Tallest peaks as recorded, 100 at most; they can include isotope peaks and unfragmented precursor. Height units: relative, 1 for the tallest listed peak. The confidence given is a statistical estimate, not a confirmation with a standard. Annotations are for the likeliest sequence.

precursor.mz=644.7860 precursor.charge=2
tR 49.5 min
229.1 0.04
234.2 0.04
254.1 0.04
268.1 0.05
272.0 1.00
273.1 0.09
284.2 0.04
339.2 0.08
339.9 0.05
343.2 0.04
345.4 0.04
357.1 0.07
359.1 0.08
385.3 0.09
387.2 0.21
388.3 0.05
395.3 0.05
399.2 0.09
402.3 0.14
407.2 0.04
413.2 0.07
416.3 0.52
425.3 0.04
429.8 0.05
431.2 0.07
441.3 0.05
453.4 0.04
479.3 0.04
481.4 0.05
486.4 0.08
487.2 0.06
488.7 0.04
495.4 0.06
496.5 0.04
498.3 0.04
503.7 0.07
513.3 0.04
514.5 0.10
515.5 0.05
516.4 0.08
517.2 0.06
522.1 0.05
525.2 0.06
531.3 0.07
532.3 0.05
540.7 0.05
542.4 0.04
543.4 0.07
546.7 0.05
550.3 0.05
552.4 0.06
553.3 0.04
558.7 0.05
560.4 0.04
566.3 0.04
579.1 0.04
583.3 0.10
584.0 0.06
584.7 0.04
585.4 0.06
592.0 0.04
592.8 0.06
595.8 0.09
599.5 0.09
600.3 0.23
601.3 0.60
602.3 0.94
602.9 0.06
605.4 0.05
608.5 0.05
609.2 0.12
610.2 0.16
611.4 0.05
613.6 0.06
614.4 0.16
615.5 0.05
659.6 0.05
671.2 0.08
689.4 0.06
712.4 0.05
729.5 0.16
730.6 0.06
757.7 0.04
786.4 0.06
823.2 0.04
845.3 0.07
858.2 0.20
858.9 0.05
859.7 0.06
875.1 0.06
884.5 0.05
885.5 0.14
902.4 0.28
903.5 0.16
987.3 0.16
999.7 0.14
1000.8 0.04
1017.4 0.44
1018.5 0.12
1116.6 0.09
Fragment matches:
272.0: y2
1017.4: b9
902.4: b8
600.3: y5
387.2: y3
858.2: y7
729.5: y6
987.3: y8
903.5: b8 13C
1018.5: b9 13C
609.2: y10^2
583.3: y5-NH3
1116.6: y9
671.2: b6-H2O
431.2: b4
413.2: b4-H2O
730.6: y6 13C
388.3: y3 13C
Suggested sequence: ATEEEENVDPR - 99%
Formula: C51H81N15O24 | Calculated mass: 1287.5579 Da | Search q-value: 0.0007 | Neutral mass: 1287.557 Da | Order not fixed by the main ion series: N7-V8, P10-R11

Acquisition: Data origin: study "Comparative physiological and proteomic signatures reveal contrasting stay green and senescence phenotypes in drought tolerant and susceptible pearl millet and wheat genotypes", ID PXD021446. The study's record names Triticum aestivum and [Pennisetum] glaucum subsp. monodii. The proteins underwent trypsin digestion. Spectra were acquired by CID fragmentation; the instrument was LTQ Orbitrap Elite. Fragment masses are of low resolution, good to about 0.5 m/z.